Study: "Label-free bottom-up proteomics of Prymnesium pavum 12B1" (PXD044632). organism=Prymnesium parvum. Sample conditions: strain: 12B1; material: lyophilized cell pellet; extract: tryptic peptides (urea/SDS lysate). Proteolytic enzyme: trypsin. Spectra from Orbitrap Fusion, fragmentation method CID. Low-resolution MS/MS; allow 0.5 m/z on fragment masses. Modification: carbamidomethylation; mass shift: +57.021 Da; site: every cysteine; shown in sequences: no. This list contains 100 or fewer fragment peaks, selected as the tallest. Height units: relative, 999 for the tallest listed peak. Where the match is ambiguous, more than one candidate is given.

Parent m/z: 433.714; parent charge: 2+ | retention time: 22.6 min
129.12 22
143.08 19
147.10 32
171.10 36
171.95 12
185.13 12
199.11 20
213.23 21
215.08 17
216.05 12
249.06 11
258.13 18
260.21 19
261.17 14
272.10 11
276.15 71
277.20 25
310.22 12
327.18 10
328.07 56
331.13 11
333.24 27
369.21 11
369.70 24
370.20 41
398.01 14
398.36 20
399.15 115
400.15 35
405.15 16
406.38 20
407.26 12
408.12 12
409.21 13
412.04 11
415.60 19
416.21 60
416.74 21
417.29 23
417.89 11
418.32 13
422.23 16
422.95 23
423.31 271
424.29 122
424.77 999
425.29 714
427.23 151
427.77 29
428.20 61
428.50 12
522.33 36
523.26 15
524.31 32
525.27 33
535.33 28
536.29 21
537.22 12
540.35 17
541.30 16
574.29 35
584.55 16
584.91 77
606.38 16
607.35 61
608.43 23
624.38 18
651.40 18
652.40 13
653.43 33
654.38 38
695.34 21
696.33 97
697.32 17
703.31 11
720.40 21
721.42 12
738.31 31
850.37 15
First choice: QSEVFEK [99%]
Molecular formula: C38H59N9O14
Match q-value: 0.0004
What each peak is: y1-H2O (129.12); y1 (147.10); b2-NH3 (199.11); y2 (276.15); b3-NH3 (328.07); y6²⁺ (369.70); a4 (416.21); y3 (423.31); precursor-H2O²⁺ (424.77); b4-NH3 (427.23); y4 (522.33); y4 iso1 (523.26); b5-NH3 (574.29); y6 (738.31)